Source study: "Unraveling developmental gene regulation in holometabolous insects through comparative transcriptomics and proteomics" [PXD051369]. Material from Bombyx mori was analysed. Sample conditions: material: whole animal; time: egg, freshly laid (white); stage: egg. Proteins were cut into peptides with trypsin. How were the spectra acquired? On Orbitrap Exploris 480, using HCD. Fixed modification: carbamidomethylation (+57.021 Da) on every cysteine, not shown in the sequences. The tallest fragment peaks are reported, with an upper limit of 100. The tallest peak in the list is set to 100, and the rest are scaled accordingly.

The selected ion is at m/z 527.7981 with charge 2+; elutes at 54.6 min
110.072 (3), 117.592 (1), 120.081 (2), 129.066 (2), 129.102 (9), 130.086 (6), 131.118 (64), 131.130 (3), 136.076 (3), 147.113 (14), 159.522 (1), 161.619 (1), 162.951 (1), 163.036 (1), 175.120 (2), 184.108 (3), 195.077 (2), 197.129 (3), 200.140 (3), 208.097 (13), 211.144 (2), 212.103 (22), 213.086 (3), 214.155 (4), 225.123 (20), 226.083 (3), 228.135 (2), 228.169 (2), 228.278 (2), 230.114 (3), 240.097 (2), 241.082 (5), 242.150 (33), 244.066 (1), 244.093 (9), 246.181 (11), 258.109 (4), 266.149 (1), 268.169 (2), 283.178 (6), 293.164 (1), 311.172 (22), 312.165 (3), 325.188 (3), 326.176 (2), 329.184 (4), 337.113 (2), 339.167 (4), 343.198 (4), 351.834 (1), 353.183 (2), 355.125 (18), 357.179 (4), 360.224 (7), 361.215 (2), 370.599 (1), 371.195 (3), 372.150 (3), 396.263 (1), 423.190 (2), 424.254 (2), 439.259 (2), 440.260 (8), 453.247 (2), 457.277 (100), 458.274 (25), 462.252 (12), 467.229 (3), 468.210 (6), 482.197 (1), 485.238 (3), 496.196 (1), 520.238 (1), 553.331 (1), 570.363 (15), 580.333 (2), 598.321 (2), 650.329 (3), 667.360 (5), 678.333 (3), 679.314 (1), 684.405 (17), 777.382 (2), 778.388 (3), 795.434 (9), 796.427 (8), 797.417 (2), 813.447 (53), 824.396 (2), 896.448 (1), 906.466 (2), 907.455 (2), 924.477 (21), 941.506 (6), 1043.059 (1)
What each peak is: y1 147.113; y2 246.181; y3 360.224; y4 457.277; y5 570.363; y6 684.405; y7 813.447; y8 941.506; b2 242.150; b3 371.195; b4 485.238; b5 598.321; y1-H2O 129.102; y1-NH3 130.086; y2-H2O 228.169; y5-NH3 553.331; y7-H2O 795.434; y7-NH3 796.427; y8-NH3 924.477; y8-H2O++ 462.252; b2-NH3 225.123; b3-H2O 353.183; b4-H2O 467.229; b4-NH3 468.210; a2 214.155; a3 343.198; int PN-CO 184.108; int NL-CO 200.140; int LP 211.144; int PN 212.103; int EN-H2O 226.083; int NL 228.135; int QE-CO 230.114; int QE-H2O 240.097; int EN 244.093; int QE 258.109; int PNV 311.172; int NLP 325.188; int ENL-H2O 339.167; int ENL 357.179; int QEN 372.150; int LPNV 424.254
Best match: LQENLPNVK
Probability correct: 99%
Modified residues: none
Calculated monoisotopic mass: 1053.5819 Da
Explained intensity: 67%
Backbone bonds with an ion: 8 of 8
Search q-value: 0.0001
Protein match: Egg-specific protein (693022, Q17219)
Protein's organism: Bombyx mori